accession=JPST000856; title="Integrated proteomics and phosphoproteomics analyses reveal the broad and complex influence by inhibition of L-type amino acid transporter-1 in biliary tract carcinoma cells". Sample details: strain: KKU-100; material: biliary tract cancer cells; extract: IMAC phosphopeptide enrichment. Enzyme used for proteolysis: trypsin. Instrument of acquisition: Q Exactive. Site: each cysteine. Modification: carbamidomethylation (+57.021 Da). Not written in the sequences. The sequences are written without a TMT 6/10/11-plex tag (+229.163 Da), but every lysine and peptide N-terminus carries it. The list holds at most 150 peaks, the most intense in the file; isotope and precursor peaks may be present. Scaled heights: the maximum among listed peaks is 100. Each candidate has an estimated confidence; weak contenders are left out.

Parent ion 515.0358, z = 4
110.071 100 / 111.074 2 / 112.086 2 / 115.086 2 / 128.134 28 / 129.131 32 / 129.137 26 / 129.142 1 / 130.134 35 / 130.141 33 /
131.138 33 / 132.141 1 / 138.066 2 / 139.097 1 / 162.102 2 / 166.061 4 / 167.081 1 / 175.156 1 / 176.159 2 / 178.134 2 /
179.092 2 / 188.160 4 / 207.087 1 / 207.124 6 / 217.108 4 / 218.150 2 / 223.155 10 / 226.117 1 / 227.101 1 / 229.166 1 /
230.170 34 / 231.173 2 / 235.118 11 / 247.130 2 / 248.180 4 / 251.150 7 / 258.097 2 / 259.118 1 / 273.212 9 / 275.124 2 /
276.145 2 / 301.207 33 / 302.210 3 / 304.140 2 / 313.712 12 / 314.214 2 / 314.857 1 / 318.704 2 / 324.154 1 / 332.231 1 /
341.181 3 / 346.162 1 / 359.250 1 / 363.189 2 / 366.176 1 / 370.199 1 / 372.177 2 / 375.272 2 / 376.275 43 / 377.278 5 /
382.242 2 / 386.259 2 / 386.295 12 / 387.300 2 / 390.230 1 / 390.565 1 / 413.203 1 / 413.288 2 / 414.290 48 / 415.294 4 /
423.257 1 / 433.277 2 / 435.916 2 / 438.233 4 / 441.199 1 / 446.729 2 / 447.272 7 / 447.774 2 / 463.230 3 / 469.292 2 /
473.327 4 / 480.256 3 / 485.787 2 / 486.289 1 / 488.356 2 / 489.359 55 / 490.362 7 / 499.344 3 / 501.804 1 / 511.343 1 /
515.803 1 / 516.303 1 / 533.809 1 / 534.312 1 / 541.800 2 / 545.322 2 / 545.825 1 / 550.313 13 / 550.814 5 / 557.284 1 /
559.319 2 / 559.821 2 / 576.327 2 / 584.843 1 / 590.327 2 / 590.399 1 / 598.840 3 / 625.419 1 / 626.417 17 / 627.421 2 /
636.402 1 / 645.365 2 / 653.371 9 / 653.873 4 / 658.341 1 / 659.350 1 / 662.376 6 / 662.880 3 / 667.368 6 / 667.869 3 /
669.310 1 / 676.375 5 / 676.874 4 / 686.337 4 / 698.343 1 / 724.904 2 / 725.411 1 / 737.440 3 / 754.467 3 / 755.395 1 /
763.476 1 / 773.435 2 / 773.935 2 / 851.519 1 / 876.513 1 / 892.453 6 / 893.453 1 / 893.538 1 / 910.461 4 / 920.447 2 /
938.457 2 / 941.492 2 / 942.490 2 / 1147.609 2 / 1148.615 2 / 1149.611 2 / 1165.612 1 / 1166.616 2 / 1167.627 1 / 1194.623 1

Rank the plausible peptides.
AIPPERHS(+79.97)PHHLK (high)

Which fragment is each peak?
376.275  y1
489.359  y2
626.417  y3
313.712  y3 2+
763.476  y4
382.242  y4 2+
301.207  b1
414.290  b2
511.343  b3
737.440  b5
893.538  b6
447.272  b6 2+
359.250  y1-NH3
533.809  y7-H3PO4 2+
676.375  y9-H3PO4 2+
724.904  y10-H3PO4 2+
773.435  y11-H3PO4 2+
876.513  b6-NH3
550.313  b8-H3PO4 2+
598.840  b9-H3PO4 2+
667.368  b10-H3PO4 2+
273.212  a1
386.295  a2
207.124  int PH-CO
223.155  int HL-CO
227.101  int PE
235.118  int PH
247.130  int HH-CO
251.150  int HL
275.124  int HH
324.154  int PPE
372.177  int PHH
480.256  int PPER
110.071  Imm-H
112.086  Imm-R-NH3
230.170  cleaved tag
128.134  tag reporter
129.131  tag reporter
129.137  tag reporter
129.142  tag reporter
130.134  tag reporter
130.141  tag reporter
131.138  tag reporter
111.074  Imm-H isotope
132.141  tag reporter isotope
231.173  cleaved tag isotope
302.210  b1 isotope
314.214  y3 2+ isotope
377.278  y1 isotope
387.300  a2 isotope
415.294  b2 isotope
447.774  b6 2+ isotope
490.362  y2 isotope
534.312  y7-H3PO4 2+ isotope
550.814  b8-H3PO4 2+ isotope
627.421  y3 isotope
667.869  b10-H3PO4 2+ isotope
676.874  y9-H3PO4 2+ isotope
725.411  y10-H3PO4 2+ isotope
773.935  y11-H3PO4 2+ isotope

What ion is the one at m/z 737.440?
Peak at m/z 737.440, assigned b5: the first 5 residues (AIPPE), charge 1+.